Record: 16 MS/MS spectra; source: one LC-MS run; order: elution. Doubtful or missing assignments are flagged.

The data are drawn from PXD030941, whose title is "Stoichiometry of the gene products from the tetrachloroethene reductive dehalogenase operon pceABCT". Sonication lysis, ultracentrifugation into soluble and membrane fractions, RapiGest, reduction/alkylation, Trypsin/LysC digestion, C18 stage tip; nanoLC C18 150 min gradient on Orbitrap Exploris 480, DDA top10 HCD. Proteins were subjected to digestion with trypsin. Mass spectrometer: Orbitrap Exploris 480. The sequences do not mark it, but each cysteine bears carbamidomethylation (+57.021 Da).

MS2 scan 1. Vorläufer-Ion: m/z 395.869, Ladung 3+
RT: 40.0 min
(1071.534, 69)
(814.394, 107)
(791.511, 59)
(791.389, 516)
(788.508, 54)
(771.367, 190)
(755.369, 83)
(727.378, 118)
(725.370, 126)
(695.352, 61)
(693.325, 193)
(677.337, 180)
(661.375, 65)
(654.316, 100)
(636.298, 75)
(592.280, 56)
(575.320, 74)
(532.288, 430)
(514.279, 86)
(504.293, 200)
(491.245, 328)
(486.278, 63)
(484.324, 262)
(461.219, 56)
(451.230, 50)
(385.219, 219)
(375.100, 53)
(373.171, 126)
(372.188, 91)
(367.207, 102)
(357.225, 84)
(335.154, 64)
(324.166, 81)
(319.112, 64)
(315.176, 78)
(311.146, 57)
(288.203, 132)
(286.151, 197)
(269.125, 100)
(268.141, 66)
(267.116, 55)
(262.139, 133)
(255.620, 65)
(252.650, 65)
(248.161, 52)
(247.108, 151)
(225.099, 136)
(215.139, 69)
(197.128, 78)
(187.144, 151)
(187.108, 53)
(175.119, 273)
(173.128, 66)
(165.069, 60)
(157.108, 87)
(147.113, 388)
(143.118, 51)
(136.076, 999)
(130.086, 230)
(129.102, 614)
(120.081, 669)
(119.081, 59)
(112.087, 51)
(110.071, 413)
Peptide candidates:
  ERVFYTQDK	very strong, 99%
Fragment assignments: imm. R-NH3 at 112.087, imm. F at 120.081, y1-H2O at 129.102, y1-NH3 at 130.086, imm. Y at 136.076, y1 at 147.113, y2 at 262.139, b2-H2O at 268.141, b2-NH3 at 269.125, b2 at 286.151, a3 at 357.225, b3-H2O at 367.207, y3-H2O at 372.188, y3-NH3 at 373.171, b3 at 385.219, y4 at 491.245, a4 at 504.293, b4-H2O at 514.279, b4 at 532.288, y5-H2O at 636.298, y5 at 654.316, b5-H2O at 677.337, b5 at 695.352

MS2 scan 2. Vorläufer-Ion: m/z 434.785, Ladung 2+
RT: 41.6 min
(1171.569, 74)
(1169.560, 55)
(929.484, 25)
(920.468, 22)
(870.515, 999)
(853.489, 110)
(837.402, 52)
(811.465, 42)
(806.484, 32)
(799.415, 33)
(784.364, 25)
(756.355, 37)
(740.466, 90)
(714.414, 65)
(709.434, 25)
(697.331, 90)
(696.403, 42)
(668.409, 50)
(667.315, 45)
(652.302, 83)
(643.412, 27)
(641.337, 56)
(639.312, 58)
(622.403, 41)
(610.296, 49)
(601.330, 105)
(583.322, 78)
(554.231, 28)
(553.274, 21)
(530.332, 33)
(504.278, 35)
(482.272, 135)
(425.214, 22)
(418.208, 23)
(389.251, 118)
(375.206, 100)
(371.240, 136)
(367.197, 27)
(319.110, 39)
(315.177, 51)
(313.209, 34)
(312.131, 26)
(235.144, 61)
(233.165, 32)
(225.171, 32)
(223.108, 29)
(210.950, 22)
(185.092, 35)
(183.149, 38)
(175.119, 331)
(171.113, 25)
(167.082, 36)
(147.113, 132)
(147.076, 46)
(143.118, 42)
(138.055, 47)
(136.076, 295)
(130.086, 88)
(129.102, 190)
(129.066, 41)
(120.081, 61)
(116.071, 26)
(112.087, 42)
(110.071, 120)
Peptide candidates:
  KPLGVNIK	strong, 90%
Fragment assignments: y1-H2O at 129.102, y1-NH3 at 130.086, y1 at 147.113, y5 at 530.332, y6 at 643.412, y7 at 740.466

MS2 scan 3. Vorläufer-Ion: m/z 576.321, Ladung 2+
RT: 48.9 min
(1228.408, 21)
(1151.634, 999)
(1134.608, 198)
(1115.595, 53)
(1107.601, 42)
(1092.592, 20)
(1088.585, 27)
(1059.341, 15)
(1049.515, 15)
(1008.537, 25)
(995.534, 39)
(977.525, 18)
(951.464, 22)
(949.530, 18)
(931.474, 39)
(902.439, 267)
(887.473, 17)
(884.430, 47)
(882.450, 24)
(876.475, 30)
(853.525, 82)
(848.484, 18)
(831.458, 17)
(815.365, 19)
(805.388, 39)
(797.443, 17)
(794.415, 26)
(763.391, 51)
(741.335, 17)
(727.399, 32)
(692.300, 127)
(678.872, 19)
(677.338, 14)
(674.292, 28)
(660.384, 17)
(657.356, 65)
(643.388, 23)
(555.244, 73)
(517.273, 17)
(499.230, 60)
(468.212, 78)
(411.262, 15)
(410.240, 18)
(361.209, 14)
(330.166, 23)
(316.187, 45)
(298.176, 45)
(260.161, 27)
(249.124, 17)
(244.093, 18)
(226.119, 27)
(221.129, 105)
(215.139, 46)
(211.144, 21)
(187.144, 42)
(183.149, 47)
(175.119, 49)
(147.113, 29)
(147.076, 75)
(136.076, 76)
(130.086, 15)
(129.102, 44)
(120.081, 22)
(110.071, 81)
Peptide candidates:
  RLCYVAITR	strong, 90%
Fragment assignments: imm. Y at 136.076, y1 at 175.119, b6 at 763.391, a7 at 848.484, b7 at 876.475, y7 at 882.450, a8 at 949.530, b8 at 977.525, y8 at 995.534, precursor at 1151.634

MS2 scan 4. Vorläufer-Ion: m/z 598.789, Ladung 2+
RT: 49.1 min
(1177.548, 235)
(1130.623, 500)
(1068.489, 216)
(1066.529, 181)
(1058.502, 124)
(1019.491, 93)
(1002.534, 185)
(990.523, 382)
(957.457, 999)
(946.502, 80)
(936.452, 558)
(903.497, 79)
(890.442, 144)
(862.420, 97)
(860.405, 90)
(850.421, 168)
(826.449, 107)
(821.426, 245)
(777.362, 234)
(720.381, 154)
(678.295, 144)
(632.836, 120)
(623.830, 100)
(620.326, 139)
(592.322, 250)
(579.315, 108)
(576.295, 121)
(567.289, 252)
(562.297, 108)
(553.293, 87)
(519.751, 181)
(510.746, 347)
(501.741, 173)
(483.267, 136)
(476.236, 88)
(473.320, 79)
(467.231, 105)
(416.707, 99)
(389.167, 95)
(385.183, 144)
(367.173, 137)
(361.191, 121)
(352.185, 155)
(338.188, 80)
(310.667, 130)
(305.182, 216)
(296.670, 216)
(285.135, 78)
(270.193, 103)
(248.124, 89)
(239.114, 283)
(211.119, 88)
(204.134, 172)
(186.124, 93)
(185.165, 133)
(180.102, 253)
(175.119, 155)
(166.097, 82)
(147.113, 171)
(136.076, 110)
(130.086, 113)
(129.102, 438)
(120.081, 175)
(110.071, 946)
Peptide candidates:
  LM[Oxidation]DTQGFNVR	strong, 90%
Fragment assignments: imm. F at 120.081, y1 at 175.119, y6-NH3²⁺ at 352.185, y5 at 592.322, y6 at 720.381, y7 at 821.426, y8 at 936.452, y9-CH4SO at 1019.491
Further peaks fit a co-eluting peptide: KGDMVM[Oxidation]VITGK, charge 2, m/z 597.81; its peaks: y1 at 147.113, b2 at 186.124, y2 at 204.134, y3 at 305.182, b6 at 678.295, b7 at 777.362, y10 at 1066.529

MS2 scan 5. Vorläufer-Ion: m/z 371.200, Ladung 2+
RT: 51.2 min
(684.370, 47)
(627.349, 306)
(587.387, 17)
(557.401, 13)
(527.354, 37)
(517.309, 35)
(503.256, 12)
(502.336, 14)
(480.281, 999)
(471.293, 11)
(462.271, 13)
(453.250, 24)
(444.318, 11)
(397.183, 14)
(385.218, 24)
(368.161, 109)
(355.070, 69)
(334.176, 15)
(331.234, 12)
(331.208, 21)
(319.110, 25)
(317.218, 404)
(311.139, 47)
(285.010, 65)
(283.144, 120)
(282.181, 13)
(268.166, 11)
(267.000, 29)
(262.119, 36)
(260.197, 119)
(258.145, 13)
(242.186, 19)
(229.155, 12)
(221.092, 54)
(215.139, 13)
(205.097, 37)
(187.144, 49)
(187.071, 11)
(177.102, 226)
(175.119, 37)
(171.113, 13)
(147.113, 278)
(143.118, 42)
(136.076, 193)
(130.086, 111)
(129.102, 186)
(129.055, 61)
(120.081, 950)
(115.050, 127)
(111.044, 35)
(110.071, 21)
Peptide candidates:
  GGFYGLK	very strong, 99%
Fragment assignments: b2 at 115.050, imm. F at 120.081, y1-H2O at 129.102, y1-NH3 at 130.086, imm. Y at 136.076, int(GL-CO) at 143.118, y1 at 147.113, int(GL) at 171.113, int(GF-CO) at 177.102, int(GF) at 205.097, int(YG) at 221.092, y2-H2O at 242.186, y2 at 260.197, b3 at 262.119, int(FY-CO) at 283.144, int(FY) at 311.139, y3 at 317.218, y6-NH3²⁺ at 334.176, int(GFY) at 368.161, y4-H2O at 462.271, y4 at 480.281, y5 at 627.349, y6 at 684.370

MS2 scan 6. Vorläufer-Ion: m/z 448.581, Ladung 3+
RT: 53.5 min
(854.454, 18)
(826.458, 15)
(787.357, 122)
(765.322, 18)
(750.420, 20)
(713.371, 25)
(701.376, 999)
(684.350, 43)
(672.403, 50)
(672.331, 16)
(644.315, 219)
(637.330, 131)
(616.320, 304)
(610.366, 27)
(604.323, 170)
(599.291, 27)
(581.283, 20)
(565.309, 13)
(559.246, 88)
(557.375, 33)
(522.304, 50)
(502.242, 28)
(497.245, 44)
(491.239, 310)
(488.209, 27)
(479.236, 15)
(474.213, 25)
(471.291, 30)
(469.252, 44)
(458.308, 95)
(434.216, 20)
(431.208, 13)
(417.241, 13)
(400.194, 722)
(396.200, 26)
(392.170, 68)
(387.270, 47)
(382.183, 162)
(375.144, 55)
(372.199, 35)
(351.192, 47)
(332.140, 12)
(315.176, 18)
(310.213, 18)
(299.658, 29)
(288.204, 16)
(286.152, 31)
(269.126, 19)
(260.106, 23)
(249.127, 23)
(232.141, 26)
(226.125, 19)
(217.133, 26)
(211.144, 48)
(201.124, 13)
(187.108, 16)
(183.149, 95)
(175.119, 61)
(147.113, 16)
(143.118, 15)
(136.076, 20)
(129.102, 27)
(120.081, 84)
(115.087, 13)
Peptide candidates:
  SRDEALDVAVIR	strong, 90%
Fragment assignments: y1 at 175.119, y2 at 288.204, y3 at 387.270, y4 at 458.308, b9²⁺ at 479.236, b4 at 488.209, y5 at 557.375, b5 at 559.246, b6 at 672.331, y6 at 672.403, b7 at 787.357
Further peaks fit a co-eluting peptide: ERNPFPIVCGR, charge 3, m/z 448.90; its peaks: y2 at 232.141, b2 at 286.152, y3 at 392.170, b3 at 400.194, y4 at 491.239, b4 at 497.245, y5 at 604.323, b5 at 644.315, y6 at 701.376, b7 at 854.454

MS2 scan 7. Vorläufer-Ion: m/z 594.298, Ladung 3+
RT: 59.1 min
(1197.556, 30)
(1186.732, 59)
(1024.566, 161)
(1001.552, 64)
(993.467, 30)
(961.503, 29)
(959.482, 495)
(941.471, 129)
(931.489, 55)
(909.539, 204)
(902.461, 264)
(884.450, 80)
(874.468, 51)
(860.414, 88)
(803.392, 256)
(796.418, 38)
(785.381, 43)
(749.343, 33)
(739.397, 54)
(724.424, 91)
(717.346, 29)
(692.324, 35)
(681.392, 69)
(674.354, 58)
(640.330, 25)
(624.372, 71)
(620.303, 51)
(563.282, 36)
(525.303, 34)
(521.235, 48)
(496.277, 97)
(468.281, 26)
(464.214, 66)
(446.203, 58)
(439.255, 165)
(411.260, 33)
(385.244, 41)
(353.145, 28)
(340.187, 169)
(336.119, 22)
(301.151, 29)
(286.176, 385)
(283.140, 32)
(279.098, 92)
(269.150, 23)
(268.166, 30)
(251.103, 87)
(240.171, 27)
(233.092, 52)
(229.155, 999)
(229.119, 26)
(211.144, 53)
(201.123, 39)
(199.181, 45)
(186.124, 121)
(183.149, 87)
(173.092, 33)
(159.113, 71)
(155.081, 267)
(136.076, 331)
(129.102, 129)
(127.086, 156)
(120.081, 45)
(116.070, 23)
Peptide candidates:
  LIDLEGFTQEECAKK	weak, 60%
Fragment assignments: imm. F at 120.081, y1-H2O at 129.102, a2 at 199.181, y8 at 993.467, y10 at 1197.556

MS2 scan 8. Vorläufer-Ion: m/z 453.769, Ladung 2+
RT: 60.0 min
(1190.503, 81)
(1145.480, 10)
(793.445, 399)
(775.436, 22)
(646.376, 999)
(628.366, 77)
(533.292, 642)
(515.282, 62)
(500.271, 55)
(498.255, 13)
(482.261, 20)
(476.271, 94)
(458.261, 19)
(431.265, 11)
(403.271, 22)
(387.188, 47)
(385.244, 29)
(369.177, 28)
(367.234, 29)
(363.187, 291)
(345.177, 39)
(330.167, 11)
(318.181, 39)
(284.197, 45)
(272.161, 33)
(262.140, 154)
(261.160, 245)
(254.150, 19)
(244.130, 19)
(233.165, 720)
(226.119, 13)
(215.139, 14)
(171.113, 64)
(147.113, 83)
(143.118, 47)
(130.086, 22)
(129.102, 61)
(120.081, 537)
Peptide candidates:
  LFIGLTDK	very strong, 99%
Fragment assignments: imm. F at 120.081, y1-H2O at 129.102, y1-NH3 at 130.086, int(IG-CO) at 143.118, y1 at 147.113, int(IG) at 171.113, int(LT) at 215.139, a2 at 233.165, y2-H2O at 244.130, int(GLT-H2O) at 254.150, b2 at 261.160, y2 at 262.140, int(GLT) at 272.161, int(IGL) at 284.197, int(FIG) at 318.181, int(LTD) at 330.167, y3-H2O at 345.177, y3 at 363.187, int(IGLT) at 385.244, int(GLTD) at 387.188, a4 at 403.271, b4 at 431.265, y4-H2O at 458.261, y4 at 476.271, y5-H2O at 515.282, y5 at 533.292, y6-H2O at 628.366, y6 at 646.376, y7-H2O at 775.436, y7 at 793.445

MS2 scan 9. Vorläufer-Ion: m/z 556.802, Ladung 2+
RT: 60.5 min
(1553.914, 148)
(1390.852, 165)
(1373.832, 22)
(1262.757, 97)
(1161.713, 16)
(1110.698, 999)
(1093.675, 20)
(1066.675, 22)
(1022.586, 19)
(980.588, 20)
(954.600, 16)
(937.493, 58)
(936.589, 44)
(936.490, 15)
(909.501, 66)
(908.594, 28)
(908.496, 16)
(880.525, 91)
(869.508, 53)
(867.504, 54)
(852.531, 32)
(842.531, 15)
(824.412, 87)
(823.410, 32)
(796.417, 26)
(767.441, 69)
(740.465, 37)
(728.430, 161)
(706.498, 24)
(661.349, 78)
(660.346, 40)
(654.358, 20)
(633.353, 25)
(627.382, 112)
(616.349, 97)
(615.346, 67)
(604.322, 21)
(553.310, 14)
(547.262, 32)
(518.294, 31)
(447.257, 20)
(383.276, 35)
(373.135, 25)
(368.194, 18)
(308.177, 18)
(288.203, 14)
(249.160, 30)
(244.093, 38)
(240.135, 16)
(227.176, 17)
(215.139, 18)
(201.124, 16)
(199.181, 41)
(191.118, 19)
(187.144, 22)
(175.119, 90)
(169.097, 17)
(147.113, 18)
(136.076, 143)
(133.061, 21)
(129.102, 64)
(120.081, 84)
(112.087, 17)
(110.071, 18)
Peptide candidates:
  DQELPLEIR	strong, 90%
Fragment assignments: imm. R-NH3 at 112.087, y1 at 175.119, b2 at 244.093, y2 at 288.203, b3 at 373.135, y5 at 627.382, y6 at 740.465, y7 at 869.508
Further peaks fit a co-eluting peptide: RFENLYLLPAAQTK, charge 3, m/z 555.31; its peaks: y1 at 147.113, y4 at 447.257, y5 at 518.294, b4 at 547.262, y6 at 615.346, b5 at 660.346, y7 at 728.430, b6 at 823.410, b7 at 936.490

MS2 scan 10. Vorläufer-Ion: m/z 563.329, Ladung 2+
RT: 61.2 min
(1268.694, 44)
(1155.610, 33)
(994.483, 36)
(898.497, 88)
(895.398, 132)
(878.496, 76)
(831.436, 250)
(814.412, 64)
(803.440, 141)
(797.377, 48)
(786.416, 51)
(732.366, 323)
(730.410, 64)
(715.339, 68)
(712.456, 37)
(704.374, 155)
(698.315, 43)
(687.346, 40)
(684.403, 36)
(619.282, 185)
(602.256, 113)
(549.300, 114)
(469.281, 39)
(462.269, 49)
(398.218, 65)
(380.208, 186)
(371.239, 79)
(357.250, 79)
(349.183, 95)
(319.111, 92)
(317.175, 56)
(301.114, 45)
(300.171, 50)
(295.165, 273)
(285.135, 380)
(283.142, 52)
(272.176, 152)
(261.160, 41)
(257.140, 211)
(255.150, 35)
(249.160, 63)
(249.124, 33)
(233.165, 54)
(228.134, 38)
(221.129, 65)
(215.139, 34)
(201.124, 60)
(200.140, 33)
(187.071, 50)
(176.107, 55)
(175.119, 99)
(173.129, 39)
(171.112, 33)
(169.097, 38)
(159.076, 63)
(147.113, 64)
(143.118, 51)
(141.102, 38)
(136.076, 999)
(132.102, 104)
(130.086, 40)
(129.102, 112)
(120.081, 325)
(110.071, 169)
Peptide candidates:
  GEQVELLPIK	strong, 90%
Fragment assignments: y1-H2O at 129.102, y1-NH3 at 130.086, y1 at 147.113, a2 at 159.076, b2 at 187.071, y3 at 357.250, y6 at 712.456

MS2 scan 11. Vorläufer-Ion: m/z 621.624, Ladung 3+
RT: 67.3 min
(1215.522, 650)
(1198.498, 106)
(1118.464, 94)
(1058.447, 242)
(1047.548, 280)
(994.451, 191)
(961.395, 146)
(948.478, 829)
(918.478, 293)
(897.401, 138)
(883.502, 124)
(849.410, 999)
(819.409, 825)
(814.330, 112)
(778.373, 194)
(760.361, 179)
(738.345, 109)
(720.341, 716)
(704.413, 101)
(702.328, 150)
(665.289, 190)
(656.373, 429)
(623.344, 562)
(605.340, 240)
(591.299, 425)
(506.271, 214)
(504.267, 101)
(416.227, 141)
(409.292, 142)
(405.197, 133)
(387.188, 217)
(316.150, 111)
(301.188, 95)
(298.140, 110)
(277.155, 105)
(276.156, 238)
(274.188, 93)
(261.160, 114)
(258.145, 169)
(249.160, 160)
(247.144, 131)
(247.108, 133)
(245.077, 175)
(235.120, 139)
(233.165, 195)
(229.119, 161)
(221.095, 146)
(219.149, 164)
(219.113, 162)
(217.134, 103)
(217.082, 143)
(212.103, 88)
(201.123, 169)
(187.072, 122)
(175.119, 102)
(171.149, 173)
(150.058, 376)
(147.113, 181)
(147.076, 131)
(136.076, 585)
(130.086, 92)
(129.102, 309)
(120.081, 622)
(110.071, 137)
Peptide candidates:
  IGSAIEYAPFEFM[Oxidation]DEK	strong, 90%
Fragment assignments: imm. F at 120.081, y1-H2O at 129.102, y1-NH3 at 130.086, imm. Y at 136.076, y1 at 147.113, b3 at 258.145, y2 at 276.156, y6 at 814.330, y7-CH4SO at 897.401, y7 at 961.395, y8-CH4SO at 994.451, y8 at 1058.447

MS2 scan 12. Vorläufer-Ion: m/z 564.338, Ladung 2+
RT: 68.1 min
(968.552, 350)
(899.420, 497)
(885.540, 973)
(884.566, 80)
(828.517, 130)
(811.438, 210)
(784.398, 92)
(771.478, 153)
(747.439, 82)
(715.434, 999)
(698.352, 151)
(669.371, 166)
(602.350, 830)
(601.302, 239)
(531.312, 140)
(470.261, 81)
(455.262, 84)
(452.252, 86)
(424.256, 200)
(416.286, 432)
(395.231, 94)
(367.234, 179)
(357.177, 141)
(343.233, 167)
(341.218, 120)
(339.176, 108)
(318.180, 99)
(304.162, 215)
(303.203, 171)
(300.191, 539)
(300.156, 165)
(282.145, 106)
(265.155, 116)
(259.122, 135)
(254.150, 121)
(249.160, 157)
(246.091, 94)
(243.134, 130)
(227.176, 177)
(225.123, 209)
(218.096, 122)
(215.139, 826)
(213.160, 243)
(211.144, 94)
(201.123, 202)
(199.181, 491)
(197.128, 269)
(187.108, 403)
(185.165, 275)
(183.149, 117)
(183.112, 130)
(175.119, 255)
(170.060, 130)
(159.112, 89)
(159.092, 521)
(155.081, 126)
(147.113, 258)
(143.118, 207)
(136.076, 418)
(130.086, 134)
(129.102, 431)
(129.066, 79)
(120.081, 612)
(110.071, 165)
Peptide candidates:
  EIGLIADLGVK	very strong, 99%
Fragment assignments: y1-H2O at 129.102, y1-NH3 at 130.086, y1 at 147.113, a2 at 215.139, b2-H2O at 225.123, b2 at 243.134, b3-H2O at 282.145, b3 at 300.156, y3 at 303.203, int(ADLG) at 357.177, b4-H2O at 395.231, y4 at 416.286, y5 at 531.312, y6 at 602.350, y7 at 715.434, y8 at 828.517, y9 at 885.540

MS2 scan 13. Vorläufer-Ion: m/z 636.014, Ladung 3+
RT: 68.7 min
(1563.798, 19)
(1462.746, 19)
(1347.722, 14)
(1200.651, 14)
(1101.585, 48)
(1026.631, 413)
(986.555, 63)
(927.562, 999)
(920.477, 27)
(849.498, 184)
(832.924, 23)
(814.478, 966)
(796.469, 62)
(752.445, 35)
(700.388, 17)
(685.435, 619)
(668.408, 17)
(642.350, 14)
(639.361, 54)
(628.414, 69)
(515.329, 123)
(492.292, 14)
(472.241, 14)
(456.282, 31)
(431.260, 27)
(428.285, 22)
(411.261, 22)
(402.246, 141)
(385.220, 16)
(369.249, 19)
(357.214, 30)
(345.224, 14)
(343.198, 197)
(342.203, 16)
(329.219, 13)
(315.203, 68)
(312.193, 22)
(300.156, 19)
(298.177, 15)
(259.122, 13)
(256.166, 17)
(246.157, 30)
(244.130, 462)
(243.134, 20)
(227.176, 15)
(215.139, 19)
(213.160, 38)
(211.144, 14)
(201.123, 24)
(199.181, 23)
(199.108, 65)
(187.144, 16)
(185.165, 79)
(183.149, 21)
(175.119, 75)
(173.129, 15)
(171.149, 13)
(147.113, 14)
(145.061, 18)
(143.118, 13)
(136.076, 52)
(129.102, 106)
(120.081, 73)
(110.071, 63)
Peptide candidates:
  KLTTDFVDHPLFAVFR	strong, 90%
Fragment assignments: imm. H at 110.071, imm. F at 120.081, y1 at 175.119, y4 at 492.292, y5 at 639.361, y6 at 752.445, y14²⁺ at 832.924, y7 at 849.498, b8 at 920.477, y8 at 986.555, y9 at 1101.585, y10 at 1200.651, y11 at 1347.722, y12 at 1462.746, y13 at 1563.798

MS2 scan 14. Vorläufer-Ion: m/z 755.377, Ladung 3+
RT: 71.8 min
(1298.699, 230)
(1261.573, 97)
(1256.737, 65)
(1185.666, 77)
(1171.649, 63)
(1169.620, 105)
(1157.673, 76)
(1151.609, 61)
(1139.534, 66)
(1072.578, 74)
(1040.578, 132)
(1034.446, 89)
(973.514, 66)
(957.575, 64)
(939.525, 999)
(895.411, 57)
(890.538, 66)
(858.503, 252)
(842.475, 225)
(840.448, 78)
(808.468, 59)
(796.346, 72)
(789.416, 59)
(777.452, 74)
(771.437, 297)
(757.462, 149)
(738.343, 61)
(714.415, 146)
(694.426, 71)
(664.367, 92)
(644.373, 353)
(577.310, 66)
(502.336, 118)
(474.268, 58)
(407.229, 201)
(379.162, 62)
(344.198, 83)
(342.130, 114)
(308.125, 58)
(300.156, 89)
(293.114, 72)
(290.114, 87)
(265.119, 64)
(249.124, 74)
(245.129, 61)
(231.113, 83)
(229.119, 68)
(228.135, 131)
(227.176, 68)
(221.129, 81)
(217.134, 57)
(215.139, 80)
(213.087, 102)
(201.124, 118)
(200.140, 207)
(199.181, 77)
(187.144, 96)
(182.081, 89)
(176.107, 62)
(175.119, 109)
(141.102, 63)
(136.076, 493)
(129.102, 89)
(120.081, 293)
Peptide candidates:
  EYMDAGSLVPDEVTIGIVAER	strong, 90%
Fragment assignments: imm. Y at 136.076, y1 at 175.119, a2 at 265.119, b2 at 293.114, int(VAE) at 300.156, int(PDE) at 342.130, y4 at 474.268, y6 at 644.373, y7 at 757.462, y8 at 858.503, y9 at 957.575, y12 at 1298.699

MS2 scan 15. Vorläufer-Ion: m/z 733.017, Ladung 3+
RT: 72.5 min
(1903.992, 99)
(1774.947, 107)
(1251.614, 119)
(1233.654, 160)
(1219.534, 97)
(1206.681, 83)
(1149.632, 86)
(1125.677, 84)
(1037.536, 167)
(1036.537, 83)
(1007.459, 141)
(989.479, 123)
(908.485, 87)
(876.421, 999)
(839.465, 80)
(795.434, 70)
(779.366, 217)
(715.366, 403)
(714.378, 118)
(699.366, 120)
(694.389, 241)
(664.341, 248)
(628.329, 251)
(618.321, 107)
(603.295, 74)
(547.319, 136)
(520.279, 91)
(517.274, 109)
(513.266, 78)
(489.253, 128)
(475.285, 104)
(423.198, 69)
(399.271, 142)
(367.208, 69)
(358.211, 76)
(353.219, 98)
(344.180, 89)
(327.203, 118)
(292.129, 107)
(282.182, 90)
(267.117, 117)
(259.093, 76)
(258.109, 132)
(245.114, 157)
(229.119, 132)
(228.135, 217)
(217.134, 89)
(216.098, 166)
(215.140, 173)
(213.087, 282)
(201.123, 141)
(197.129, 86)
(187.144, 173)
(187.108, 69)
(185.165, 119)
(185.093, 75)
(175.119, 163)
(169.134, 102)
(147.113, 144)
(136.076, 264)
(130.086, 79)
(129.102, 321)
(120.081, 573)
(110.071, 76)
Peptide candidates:
  SGFVQVVFNPDMPDFAAAER	strong, 90%
Fragment assignments: imm. F at 120.081, y1 at 175.119, b3 at 292.129, int(VQV) at 327.203, y5 at 517.274, b6 at 618.321, y6 at 664.341, y7 at 779.366, y8 at 876.421, y9 at 1007.459, y11 at 1219.534

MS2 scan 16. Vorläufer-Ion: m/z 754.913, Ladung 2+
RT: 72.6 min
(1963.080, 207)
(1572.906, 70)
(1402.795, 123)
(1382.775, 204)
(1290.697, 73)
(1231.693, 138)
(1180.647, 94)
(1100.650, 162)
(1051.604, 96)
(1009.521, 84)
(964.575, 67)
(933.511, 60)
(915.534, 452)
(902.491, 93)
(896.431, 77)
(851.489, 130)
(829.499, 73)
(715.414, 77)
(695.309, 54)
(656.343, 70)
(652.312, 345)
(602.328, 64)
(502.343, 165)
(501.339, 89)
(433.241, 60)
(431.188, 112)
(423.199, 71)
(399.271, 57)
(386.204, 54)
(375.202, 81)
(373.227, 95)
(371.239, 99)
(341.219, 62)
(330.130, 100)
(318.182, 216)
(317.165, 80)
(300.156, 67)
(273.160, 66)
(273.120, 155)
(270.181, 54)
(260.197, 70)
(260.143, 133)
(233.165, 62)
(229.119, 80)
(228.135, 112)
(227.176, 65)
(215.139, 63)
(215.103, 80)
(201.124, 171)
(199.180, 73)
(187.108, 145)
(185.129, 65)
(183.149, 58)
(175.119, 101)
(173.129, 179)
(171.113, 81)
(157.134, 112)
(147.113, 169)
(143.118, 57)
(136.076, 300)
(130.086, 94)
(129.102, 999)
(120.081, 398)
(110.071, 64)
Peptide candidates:
  SLQESLSYLDLLK	very strong, 99%
Fragment assignments: y1-H2O at 129.102, y1-NH3 at 130.086, imm. Y at 136.076, y1 at 147.113, a2 at 173.129, b2 at 201.124, y2 at 260.197, y7 at 851.489, y8 at 964.575, y9 at 1051.604, y10 at 1180.647, y11-H2O at 1290.697